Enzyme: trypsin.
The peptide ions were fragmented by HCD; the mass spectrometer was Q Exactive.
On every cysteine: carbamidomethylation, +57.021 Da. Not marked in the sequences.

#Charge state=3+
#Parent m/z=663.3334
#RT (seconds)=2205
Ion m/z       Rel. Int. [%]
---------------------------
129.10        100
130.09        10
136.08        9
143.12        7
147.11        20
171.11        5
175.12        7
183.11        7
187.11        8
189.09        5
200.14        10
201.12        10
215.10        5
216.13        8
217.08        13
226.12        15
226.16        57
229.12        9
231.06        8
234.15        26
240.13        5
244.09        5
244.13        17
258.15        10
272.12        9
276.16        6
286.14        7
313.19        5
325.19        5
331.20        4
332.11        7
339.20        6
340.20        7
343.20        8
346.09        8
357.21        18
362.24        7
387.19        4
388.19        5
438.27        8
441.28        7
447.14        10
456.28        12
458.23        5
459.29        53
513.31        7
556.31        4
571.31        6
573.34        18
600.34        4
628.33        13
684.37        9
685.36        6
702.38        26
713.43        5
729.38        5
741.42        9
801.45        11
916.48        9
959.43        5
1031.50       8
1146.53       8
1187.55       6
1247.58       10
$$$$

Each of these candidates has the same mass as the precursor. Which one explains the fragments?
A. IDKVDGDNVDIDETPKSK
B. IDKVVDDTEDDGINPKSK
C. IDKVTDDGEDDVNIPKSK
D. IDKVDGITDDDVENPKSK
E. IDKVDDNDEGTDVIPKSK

IDKVDGITDDDVENPKSK, candidate D. How many b and y ions match? 9 for A, 8 for B, 7 for C, 18 for D and 8 for E.

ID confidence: 0.99
Assignments: y_1-H2O at 129.10 | int(PK) at 226.16 | y_4 at 459.29 | y_2 at 234.15 | y_6 at 702.38 | y_1 at 147.11 | y_5 at 573.34 | b_3 at 357.21 | int(DK) at 244.13 | int(TD) at 217.08 | b_6 at 628.33 | b_4 at 456.28 | y_7 at 801.45 | int(TDDD) at 447.14 | a_2 at 201.12 | y_11 at 1247.58 | y_1-NH3 at 130.09 | y_8 at 916.48 | b_2 at 229.12 | y_6-H2O at 684.37 | b_7 at 741.42 | int(VDG) at 272.12 | y_10 at 1146.53 | int(DKV) at 343.20 | b_4-H2O at 438.27 | y_2-H2O at 216.13 | int(DDD) at 346.09 | int(DD) at 231.06 | y_9 at 1031.50 | int(VD-CO) at 187.11 | y_3 at 362.24 | int(TDD) at 332.11 | y_4-H2O at 441.28 | int(DGI) at 286.14 | int(NPK) at 340.20 | int(GI-CO) at 143.12 | b_3-H2O at 339.20 | b_5 at 571.31 | b_11 at 1187.55 | int(VD) at 215.10 | int(PKS) at 313.19 | int(TD-CO) at 189.09 | int(DKVD) at 458.23 | int(GI) at 171.11 | int(EN) at 244.09 | y_5-NH3 at 556.31 | int(DGIT) at 387.19 | a_6 at 600.34